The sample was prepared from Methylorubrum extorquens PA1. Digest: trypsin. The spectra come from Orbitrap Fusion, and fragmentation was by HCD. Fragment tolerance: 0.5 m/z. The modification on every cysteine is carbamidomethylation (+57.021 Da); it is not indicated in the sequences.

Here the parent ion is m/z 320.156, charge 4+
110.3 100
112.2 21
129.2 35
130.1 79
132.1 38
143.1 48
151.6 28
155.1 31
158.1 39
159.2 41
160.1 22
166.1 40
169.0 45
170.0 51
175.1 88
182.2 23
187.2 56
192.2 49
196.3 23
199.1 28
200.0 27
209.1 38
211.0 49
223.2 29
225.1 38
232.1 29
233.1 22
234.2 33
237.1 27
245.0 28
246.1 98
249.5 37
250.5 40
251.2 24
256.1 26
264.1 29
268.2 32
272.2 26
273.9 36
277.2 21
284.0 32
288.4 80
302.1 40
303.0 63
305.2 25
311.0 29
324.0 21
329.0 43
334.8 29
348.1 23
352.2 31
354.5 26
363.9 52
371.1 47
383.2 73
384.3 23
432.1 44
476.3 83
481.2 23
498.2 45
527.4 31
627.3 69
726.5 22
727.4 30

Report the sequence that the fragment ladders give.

The 4+ precursor ion, m/z 320.156, has neutral mass 1276.595 Da.

From the C-terminus, the y series, with water plus one proton (19.018) as its origin:
y1 175.1: +156.1 = R
y2 246.1: +71.0 = A
y3 383.2: +137.1 = H
y4 498.2: +115.0 = D
y5 627.3: +129.1 = E
y6 726.5: +99.2 = V
Spacing between the final y ion and MH+: 551.1 = residues not identified by this step

These singly charged ions give only part of the sequence: (551.1 Da)VEDHAR.

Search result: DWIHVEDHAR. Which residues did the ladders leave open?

The gap of 551.1 is DWIH, calculated 551.249.
Its calculated mass is 1276.595 Da, and the precursor gives 1276.595.

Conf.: near certain
Identified fragments: imm(W) at 159.2; y1+ at 175.1; y2+ at 246.1; b2+ at 302.1; y5-H2O++ at 305.2; y6++ at 363.9; y3+ at 383.2; y3+ isotope at 384.3; y7++ at 432.1; y4-NH3+ at 481.2; y4+ at 498.2; y5+ at 627.3; y6+ at 726.5